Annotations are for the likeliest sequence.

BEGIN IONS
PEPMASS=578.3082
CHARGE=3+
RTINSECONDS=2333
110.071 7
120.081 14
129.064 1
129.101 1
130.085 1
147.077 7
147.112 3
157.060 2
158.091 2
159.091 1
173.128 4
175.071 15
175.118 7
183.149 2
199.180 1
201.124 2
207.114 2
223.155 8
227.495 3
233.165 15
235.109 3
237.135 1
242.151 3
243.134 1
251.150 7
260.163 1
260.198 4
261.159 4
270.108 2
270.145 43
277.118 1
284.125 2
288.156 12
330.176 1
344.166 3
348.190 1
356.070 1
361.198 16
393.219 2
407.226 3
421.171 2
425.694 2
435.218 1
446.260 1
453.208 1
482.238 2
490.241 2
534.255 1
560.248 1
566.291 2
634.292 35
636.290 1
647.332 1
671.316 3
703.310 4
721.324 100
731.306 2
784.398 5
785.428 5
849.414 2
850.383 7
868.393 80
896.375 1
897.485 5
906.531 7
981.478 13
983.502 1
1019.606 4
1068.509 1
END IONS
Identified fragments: 110.071: immonium H, 129.101: y1-H2O+, 130.085: y1-NH3+, 147.112: y1+, 237.135: b2+, 288.156: y5++, 393.219: y7++, 446.260: y4+, 453.208: b4+, 566.291: b5+, 785.428: y7+, 849.414: b8+
Proposed peptides:
#1 VHSELPGEVPLELGEK (prob. 90%)
Modified residues: none
Elemental formula: C77H125N19O26
Theoretical neutral mass: 1731.9043 Da
Precursor mass error: -0.9 ppm
Protein's organism: Bos taurus
Observed mass: 1731.903 Da

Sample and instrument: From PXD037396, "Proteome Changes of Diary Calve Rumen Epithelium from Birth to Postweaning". Species of origin: Bos taurus. The sample: strain: Holstein; material: rumen epithelium. Proteolysis: trypsin. Acquisition details: instrument Q Exactive HF, fragmentation HCD.